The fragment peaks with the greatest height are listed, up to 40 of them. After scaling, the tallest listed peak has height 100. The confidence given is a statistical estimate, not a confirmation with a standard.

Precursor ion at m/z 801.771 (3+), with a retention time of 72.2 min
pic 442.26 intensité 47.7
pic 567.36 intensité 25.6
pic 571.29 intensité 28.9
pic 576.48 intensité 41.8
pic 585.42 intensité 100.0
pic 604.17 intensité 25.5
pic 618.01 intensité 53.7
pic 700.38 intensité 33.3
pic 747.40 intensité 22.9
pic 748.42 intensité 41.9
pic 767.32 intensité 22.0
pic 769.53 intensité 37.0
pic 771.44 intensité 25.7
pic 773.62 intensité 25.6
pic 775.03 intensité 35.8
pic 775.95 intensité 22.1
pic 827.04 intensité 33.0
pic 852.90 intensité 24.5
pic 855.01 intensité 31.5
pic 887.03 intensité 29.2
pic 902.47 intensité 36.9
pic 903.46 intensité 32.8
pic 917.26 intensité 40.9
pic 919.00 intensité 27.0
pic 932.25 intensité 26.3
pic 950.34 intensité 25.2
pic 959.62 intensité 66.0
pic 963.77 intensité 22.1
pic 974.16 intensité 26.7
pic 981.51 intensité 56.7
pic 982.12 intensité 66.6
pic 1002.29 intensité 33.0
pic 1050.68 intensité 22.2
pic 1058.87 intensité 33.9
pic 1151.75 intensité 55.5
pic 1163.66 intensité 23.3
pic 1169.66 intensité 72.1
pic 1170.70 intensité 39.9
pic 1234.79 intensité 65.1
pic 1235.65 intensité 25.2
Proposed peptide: AK[+57.0215]YEQLLFLAPLGTTEEPLGR (0.15); else AKYE[+57.0215]QLLFLAPLGTTEEPLGR (0.10); else [+57.0215]-AKYEQLLFLAPLGTTEEPLGR (0.10)
Peak identities, taking the likeliest candidate: y4 (442.26), y5 (571.29), y6 (700.38), y8 (902.47), y9 (959.62), y11 (1169.66), y11++ (585.42), b8 (1050.68), b9 (1163.66), b10 (1234.79), b10++ (618.01), b15++ (852.90), b16++ (917.26), b17++ (981.51), y17-H2O++ (919.00), y11 iso1 (1170.70), b10 iso1 (1235.65)

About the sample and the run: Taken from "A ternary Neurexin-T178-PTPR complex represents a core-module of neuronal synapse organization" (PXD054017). Species listed for the study: Mus musculus and Rattus norvegicus. Digestion was done with trypsin. Fragments were measured at unit resolution, so match them within 0.5 m/z.